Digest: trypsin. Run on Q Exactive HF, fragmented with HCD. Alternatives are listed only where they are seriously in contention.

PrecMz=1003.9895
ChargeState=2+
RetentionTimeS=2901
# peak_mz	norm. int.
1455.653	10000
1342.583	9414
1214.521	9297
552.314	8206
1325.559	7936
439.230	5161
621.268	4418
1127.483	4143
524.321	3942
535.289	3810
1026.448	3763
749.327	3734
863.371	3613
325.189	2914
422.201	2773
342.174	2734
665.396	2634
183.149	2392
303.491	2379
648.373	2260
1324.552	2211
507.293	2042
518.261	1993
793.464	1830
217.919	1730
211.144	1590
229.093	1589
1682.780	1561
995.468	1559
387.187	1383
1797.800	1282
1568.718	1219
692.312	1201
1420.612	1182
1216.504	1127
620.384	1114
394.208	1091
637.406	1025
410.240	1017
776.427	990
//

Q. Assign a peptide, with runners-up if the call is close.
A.
- PLNNLIQSTYNGASEEEK: 0.99

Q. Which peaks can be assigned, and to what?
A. 183.15 a2; 211.14 b2; 229.09 internal NN; 325.19 b3; 387.19 y3-18; 422.20 b4-17; 439.23 b4; 524.32 a5; 535.29 b5-17; 552.31 b5; 621.27 y5; 637.41 a6; 648.37 b6-17; 665.40 b6; 692.31 y6; 749.33 y7; 776.43 b7-17; 793.46 b7; 863.37 y8; 995.47 parent-17^2+; 1026.45 y9; 1127.48 y10; 1214.52 y11; 1324.55 y12-18; 1325.56 y12-17; 1342.58 y12; 1455.65 y13; 1568.72 y14; 1682.78 y15